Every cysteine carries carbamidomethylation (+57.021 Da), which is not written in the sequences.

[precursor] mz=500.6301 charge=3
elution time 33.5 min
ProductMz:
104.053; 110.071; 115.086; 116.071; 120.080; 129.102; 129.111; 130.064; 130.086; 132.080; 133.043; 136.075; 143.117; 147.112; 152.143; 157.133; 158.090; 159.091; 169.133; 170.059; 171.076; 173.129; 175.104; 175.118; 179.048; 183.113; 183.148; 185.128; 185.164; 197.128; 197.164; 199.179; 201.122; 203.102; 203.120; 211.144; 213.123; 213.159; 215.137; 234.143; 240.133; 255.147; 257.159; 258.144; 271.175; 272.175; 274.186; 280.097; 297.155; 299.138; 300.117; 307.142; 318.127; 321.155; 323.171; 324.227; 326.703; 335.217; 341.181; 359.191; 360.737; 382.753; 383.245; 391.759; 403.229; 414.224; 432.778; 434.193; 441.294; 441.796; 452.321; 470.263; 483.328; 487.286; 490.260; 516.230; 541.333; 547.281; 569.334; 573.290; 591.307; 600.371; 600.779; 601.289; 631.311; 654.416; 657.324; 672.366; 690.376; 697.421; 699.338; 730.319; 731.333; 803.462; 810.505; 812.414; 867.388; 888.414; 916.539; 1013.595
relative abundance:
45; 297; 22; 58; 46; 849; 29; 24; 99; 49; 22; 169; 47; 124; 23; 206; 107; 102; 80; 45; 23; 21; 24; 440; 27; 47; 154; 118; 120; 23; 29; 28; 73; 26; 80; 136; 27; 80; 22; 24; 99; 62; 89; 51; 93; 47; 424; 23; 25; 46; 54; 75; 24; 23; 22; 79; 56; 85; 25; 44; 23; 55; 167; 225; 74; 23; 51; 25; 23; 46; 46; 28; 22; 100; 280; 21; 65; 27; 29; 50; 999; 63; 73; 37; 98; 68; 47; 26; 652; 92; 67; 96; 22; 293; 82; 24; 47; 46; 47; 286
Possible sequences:
1) KTEKPLLVTSEVR	99%
Modifications: none; Formula: C66H118N18O21; Calculated mass: 1498.8719 Da; Cleavages seen: 10 of 12; Neutral mass: 1498.868 Da
Annotation:
m/z 129.11: immonium R
m/z 158.09: y(1)-NH3
m/z 173.13: int. VT-CO
m/z 175.12: y(1)
m/z 183.11: int. VT-H2O
m/z 183.15: int. PL-CO
m/z 185.16: int. LV-CO
m/z 201.12: int. VT
m/z 211.14: int. PL
m/z 213.12: b(2)-NH3
m/z 213.16: int. LV
m/z 240.13: int. EK-H2O
m/z 257.16: y(2)-NH3
m/z 258.14: int. EK
m/z 274.19: y(2)
m/z 300.12: int. TSE-H2O
m/z 318.13: int. TSE
m/z 324.23: int. PLL
m/z 341.18: b(3)-H2O
m/z 359.19: b(3)
m/z 403.23: y(3)
m/z 452.32: int. KPLL
m/z 470.26: b(4)-NH3
m/z 487.29: b(4)
m/z 490.26: y(4)
m/z 591.31: y(5)
m/z 672.37: y(6)-H2O
m/z 690.38: y(6)
m/z 697.42: b(6)
m/z 803.46: y(7)
m/z 810.51: b(7)
m/z 916.54: y(8)
m/z 1013.60: y(9)

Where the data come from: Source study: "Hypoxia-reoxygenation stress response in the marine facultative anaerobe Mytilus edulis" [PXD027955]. The biological material was derived from Mytilus edulis. Conditions of this sample: material: digestive gland mitochondria; extract: phosphoprotein enrichment; treatment: normoxic control. Proteins were subjected to digestion with trypsin. The spectra were recorded on Q Exactive.